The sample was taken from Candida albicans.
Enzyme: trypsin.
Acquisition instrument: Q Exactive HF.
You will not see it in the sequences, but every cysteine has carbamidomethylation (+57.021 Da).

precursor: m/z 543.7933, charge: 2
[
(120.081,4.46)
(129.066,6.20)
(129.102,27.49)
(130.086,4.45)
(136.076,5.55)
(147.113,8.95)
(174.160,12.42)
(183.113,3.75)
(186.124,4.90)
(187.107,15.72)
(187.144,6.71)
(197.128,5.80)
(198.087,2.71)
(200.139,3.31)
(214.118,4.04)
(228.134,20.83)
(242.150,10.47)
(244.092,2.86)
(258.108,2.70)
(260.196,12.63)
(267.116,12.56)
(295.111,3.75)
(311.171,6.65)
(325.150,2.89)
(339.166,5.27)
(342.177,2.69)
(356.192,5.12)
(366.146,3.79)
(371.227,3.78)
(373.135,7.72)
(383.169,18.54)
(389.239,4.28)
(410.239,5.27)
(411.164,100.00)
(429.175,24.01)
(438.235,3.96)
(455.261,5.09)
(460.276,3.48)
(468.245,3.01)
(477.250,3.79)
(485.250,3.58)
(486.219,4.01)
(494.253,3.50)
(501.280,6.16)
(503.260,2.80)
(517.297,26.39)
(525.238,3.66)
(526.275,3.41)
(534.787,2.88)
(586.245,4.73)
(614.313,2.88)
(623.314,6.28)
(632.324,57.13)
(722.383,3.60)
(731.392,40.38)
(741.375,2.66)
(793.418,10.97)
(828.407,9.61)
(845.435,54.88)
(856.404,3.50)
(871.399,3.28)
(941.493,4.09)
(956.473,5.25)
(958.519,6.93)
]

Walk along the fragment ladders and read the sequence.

Precursor at m/z 543.7933 and 2+, hence neutral mass 1085.572 Da.

The y ions, taken from the C-terminus, build up from water plus a proton (19.018):
y1 147.113: +128.095 = K
y2 260.196: +113.083 = L/I
y3 389.239: +129.043 = E
y4 460.276: +71.037 = A
y5 517.297: +57.021 = G
y6 632.324: +115.027 = D
y7 731.392: +99.068 = V
y8 845.435: +114.043 = N
y9 958.519: +113.084 = L/I
Gap between the last y ion and the whole peptide (MH+): 128.06 = a mass that would fit Q, or A + G

We read the b series from the N-terminus, starting from a proton (1.007):
b? 129.066: +128.059 = a mass that would fit Q, or A + G
b? 242.150: +113.084 = L/I
b? 356.192: +114.042 = N
b? 455.261: +99.069 = V

What the steps support is <gap 128.059>LNVDGAELK; they leave the rest open. L is written for L/I.

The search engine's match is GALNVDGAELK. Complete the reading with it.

GA weighs 128.059, for the gap of 128.059.
Its calculated mass is 1085.572 Da, and the precursor gives 1085.572.

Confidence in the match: 0.99
Explained peaks: 147.11 y1; 260.20 y2; 389.24 y3; 460.28 y4; 517.30 y5; 632.32 y6; 731.39 y7; 845.44 y8; 958.52 y9; 129.07 b2; 242.15 b3; 356.19 b4; 455.26 b5; 129.10 y1-H2O; 130.09 y1-NH3; 371.23 y3-H2O; 614.31 y6-H2O; 828.41 y8-NH3; 941.49 y9-NH3; 339.17 b4-NH3; 438.24 b5-NH3; 534.79 precursor-H2O^2; 186.12 internal NV-CO; 200.14 internal LN-CO; 214.12 internal NV; 228.13 internal LN; 244.09 internal DGA; 258.11 internal GAE; 373.14 internal DGAE